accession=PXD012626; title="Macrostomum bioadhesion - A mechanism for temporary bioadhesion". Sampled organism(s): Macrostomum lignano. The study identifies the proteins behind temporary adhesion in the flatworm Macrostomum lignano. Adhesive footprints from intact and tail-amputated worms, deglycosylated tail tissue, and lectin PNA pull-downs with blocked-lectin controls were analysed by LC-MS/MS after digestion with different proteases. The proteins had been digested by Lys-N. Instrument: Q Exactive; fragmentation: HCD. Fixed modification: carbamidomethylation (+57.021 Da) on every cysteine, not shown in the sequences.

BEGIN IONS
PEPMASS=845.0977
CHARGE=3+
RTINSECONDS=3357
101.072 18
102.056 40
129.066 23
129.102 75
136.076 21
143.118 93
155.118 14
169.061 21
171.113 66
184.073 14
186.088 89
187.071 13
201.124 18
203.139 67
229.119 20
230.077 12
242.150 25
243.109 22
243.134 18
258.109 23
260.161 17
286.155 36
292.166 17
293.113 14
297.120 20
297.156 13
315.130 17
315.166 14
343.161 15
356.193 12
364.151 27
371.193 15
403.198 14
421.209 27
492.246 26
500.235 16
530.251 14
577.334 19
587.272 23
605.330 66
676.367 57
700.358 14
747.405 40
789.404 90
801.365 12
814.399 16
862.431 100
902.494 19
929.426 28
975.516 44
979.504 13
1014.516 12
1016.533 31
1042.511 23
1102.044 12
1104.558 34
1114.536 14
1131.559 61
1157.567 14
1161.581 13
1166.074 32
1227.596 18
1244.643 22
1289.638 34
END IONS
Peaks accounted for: [(862.431, "b(8)"), (143.118, "internal LG-CO"), (789.404, "y(8)"), (186.088, "internal GQ"), (203.139, "y(2)"), (605.330, "b(5)"), (171.113, "internal LG"), (1131.559, "y(11)"), (676.367, "b(6)"), (975.516, "b(9)"), (747.405, "b(7)"), (102.056, "imm E"), (1104.558, "b(10)"), (1289.638, "b(12)"), (1166.074, "b(22)++"), (1016.533, "y(10)"), (364.151, "internal YEA"), (421.209, "b(3)"), (492.246, "b(4)"), (242.150, "y(3)-H2O"), (258.109, "internal AAD"), (129.066, "internal AG"), (243.109, "internal NAG"), (1244.643, "y(12)"), (136.076, "imm Y"), (229.119, "internal DL"), (297.120, "internal EGQ-H2O"), (577.334, "a(5)"), (902.494, "y(9)"), (201.124, "internal DL-CO"), (243.134, "internal LE"), (101.072, "imm Q"), (260.161, "y(3)"), (315.130, "internal EGQ"), (292.166, "b(2)"), (343.161, "internal IDN"), (371.193, "internal LAAD"), (1114.536, "y(11)-NH3"), (1157.567, "b(22)-NH3++"), (403.198, "b(3)-H2O"), (293.113, "internal YE"), (187.071, "internal AD"), (1161.581, "b(11)"), (979.504, "b(18)++"), (230.077, "internal DN"), (356.193, "internal NAGL"), (1102.044, "b(20)++")]
Putative peptide: KYEALAADLEGQIDNLGRMNAGLA - almost certain
Theoretical neutral mass: 2532.2642 Da
Intensity explained: 80%
Cleavages seen: 19 of 23
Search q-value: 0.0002
Observed mass: 2532.271 Da
Order taken from the database: K1-Y2, G17-R18, M19-N20, L23-A24